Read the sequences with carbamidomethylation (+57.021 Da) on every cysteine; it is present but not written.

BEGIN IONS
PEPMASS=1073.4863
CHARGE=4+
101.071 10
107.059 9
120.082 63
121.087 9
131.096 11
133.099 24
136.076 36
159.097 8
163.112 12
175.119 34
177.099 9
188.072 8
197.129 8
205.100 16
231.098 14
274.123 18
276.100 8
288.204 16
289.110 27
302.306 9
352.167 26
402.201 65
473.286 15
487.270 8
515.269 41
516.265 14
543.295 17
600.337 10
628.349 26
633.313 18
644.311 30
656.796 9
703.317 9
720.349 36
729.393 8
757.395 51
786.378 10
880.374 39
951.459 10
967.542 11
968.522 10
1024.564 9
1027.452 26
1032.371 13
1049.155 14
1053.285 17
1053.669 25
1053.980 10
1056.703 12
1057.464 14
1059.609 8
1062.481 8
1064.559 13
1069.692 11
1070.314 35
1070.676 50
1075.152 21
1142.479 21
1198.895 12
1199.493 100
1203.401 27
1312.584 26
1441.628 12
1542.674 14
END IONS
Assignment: ICQLLEPLGFQCTFIDDFDCYLTEIGDFCSCANIR (confidence 99%)
PTMs: only the fixed ones
Calculated monoisotopic mass: 4289.8876 Da
Intensity explained: 56%
Bond coverage: 18 of 34
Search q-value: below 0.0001
Protein match: Protein-arginine deiminase (PADI6, A0AAA9TGP5)
Protein's organism: Bos taurus
Neutral mass: 4289.916 Da
Explained peaks:
* 101.07 = immonium Q
* 120.08 = immonium F
* 121.09 = immonium F isotope
* 136.08 = immonium Y
* 175.12 = y1+
* 205.10 = internal GF
* 231.10 = internal TE
* 274.12 = b2+
* 288.20 = y2+
* 352.17 = y6-NH3++
* 473.29 = y4+
* 487.27 = a4+
* 515.27 = b4+
* 543.30 = internal PLGFQ
* 628.35 = b5+
* 633.31 = y5+
* 656.80 = y11++
* 703.32 = y6-NH3+
* 720.35 = y6+
* 757.40 = b6+
* 880.37 = y7+
* 967.54 = b8+
* 1024.56 = b9+
* 1027.45 = y8+
* 1142.48 = y9+
* 1199.49 = y10+
* 1312.58 = y11+
* 1441.63 = y12+
* 1542.67 = y13+

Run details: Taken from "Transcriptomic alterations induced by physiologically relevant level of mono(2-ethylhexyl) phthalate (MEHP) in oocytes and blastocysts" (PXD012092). The sample was sourced from Bos taurus. Recorded for this sample: material: in vitro matured oocytes (pool of 200). The peptides result from digestion with trypsin. These spectra were measured on Q Exactive.